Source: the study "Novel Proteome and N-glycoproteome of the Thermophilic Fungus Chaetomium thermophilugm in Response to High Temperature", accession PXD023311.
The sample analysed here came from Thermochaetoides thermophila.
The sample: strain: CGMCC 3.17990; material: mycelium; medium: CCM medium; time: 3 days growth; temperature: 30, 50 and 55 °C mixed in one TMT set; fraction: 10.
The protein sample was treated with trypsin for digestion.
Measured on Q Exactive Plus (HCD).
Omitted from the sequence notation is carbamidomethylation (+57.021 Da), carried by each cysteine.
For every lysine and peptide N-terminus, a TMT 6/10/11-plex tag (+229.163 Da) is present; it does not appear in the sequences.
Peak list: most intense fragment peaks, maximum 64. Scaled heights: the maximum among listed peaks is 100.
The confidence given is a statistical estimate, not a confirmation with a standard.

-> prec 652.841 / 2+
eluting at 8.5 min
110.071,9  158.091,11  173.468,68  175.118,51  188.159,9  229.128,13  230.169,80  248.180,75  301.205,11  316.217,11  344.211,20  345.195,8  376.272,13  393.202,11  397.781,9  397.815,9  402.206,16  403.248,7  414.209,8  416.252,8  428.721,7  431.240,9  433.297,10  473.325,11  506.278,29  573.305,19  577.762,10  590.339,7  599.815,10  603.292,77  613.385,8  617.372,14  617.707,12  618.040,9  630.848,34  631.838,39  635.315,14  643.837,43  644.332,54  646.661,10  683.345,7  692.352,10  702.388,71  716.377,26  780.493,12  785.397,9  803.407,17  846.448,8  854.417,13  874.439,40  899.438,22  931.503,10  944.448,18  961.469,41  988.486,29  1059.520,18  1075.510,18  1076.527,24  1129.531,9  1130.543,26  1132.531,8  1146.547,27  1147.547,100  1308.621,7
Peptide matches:
1. NSGDISANAAR	99%
Modified residues: only the fixed ones
Organism: Chaetomium thermophilum
Termini: one end was not made by the enzyme
Ions assigned: cleaved tag 230.17, b4 603.29, y7 702.39, parent-NH3++ 644.33, y1 175.12, parent-H2O++ 643.84, y10 961.47, b7 874.44, b8 988.49, b10 1130.54, b5 716.38, b1 344.21, b9 1059.52, y10-NH3 944.45, b6 803.41, y2-NH3 229.13, a1 316.22, y1-NH3 158.09, b6-H2O 785.40, b2 431.24, a7 846.45, y4-NH3 414.21, y9-H2O++ 428.72, a2 403.25